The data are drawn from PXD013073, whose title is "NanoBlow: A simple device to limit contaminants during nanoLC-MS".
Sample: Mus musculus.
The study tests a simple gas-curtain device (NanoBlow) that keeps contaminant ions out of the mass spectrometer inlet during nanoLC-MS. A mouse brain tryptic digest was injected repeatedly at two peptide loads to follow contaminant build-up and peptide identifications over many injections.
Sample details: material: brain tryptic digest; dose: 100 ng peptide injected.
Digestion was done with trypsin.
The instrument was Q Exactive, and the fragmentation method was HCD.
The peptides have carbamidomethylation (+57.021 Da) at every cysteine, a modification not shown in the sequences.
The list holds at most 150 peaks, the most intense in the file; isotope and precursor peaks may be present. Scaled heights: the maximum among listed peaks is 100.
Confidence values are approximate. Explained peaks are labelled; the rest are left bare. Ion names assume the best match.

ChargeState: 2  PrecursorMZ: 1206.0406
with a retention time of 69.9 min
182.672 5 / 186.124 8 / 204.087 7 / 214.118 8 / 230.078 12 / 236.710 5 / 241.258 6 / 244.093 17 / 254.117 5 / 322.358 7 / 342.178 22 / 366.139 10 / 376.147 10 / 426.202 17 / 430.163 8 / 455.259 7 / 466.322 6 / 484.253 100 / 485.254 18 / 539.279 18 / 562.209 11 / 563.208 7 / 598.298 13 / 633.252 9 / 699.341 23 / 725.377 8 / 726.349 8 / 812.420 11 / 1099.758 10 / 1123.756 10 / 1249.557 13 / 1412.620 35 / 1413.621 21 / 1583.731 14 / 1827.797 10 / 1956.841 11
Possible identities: not identified
Observed mass: 2410.067 Da